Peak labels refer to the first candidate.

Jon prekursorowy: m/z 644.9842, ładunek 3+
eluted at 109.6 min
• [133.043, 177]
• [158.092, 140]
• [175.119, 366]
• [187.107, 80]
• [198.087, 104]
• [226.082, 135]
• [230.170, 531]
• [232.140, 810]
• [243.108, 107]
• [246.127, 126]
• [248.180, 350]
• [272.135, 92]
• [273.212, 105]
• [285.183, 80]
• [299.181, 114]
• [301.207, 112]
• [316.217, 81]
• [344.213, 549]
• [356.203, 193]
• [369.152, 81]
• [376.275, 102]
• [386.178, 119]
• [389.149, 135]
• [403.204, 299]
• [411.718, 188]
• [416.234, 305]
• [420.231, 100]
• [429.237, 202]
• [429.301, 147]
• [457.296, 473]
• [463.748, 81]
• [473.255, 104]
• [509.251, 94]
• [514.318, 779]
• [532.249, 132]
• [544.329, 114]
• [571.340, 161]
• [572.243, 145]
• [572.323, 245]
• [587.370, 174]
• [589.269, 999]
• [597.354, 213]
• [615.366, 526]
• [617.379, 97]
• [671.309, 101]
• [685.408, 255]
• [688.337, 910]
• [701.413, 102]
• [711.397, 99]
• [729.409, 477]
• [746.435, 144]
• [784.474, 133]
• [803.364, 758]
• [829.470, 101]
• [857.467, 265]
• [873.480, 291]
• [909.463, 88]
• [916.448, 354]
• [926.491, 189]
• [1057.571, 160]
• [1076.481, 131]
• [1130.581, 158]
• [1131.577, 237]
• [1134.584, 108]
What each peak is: y1 175.119, y3 403.204, y4 532.249, y5 589.269, y6 688.337, y7 803.364, y8 916.448, y9 1076.481, b1 344.213, b2 457.296, b3 514.318, b4 615.366, b5 729.409, b6 857.467, b8 1130.581, y1-NH3 158.092, y2-NH3 272.135, y3-NH3 386.178, y5-NH3 572.243, y6-NH3 671.309, b4-H2O 597.354, b5-H2O 711.397, a1 316.217, a2 429.301, a4 587.370, a5 701.413, a6 829.470, int. NQ 243.108, int. C[Carbamidomethyl]LD 389.149, C(cam) immonium 133.043, intact tag 230.170
Match: [TMT6plex]-NLGTNQC[Carbamidomethyl]LDVGENNR
Confidence: secure, 99%
Lower-ranked matches: -
Molecular formula: C74[13C]4H130N25[15N]O29S
Precursor mass error: -0.8 ppm
Bonds covered: 13 of 14
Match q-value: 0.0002
Protein's organism: Homo sapiens
Measured neutral mass: 1931.931 Da
Stretches of unproven order: none

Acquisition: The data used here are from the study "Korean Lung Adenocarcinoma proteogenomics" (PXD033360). Sample species: Homo sapiens. Sample details: material: lung tissue; clinical group: never-smoker lung adenocarcinoma without EGFR or ALK alteration; extract: tryptic peptides, high-pH reversed-phase fraction, global proteome; fraction: 4. Proteolytic enzyme: trypsin. For these measurements the instrument was Q Exactive and fragmentation was done by HCD.